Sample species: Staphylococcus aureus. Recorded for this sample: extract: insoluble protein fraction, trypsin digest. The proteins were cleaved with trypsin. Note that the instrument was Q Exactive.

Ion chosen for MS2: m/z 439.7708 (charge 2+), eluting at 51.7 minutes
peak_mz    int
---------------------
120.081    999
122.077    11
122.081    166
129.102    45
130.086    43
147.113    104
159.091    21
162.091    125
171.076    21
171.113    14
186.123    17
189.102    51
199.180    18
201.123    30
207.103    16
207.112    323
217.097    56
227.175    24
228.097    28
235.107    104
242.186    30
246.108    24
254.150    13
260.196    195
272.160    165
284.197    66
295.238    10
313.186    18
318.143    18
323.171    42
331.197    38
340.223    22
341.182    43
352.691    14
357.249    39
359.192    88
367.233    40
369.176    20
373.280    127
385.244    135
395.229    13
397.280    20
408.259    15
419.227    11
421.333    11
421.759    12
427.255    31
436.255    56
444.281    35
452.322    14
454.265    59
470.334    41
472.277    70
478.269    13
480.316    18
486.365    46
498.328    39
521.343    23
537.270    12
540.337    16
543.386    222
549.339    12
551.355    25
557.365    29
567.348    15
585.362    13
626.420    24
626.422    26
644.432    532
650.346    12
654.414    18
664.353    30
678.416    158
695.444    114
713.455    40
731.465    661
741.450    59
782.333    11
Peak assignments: {"y1 +K": 147.113, "y2 +L": 260.196, "y3 +L": 373.280, "y4 +L": 486.365, "y5 +G": 543.386, "y6 +T": 644.432, "y7 +S": 731.465, "b2 +FS": 235.107, "y1-H2O": 129.102, "y1-NH3": 130.086, "y2-H2O": 242.186, "y6-H2O": 626.422, "y7-H2O": 713.455, "b2-H2O": 217.097, "b3-H2O": 318.143, "a2": 207.112, "internal GL": 171.113, "internal LL-CO": 199.180, "internal LL": 227.175, "internal STG-H2O": 228.097, "internal STG": 246.108, "internal TGL-H2O": 254.150, "internal TGL": 272.160, "internal GLL": 284.197, "internal STGL": 359.192, "internal TGLL": 385.244, "internal GLLL": 397.280, "Imm-F": 120.081}
Possible identities: {"FSTGLLLK": "confident"}
Modified residues: none
Elemental formula: C42H71N9O11
Matched intensity: 70%
Bonds covered: 7 of 7
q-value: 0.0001
Measured neutral mass: 877.527 Da
Order not fixed by the main ion series: none